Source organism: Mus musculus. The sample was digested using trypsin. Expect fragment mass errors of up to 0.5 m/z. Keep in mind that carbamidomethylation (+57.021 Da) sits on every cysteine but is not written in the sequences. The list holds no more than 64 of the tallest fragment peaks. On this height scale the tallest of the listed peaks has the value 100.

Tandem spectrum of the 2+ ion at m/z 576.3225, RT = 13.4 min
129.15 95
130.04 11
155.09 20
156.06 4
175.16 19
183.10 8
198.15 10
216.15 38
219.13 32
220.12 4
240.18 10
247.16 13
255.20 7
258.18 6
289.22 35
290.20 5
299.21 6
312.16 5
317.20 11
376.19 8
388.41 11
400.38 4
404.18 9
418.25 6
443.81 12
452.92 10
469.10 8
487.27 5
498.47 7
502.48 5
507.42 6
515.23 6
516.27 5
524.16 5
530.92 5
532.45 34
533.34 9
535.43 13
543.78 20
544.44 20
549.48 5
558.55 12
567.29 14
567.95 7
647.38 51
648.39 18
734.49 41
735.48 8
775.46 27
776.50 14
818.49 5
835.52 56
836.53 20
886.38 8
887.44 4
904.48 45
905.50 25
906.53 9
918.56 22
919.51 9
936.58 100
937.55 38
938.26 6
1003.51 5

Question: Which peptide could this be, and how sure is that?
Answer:
* SKTTSASSVKR, confident, 99%

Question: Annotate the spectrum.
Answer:
175.16  y1
647.38  y6
734.49  y7
835.52  y8
936.58  y9
469.10  y9 2+
216.15  b2
317.20  b3
418.25  b4
818.49  y8-NH3
918.56  y9-H2O
198.15  b2-H2O
299.21  b3-H2O
400.38  b4-H2O
487.27  b5-H2O
289.22  a3
567.29  parent-H2O 2+
648.39  y6 iso1
735.48  y7 iso1
836.53  y8 iso1
937.55  y9 iso1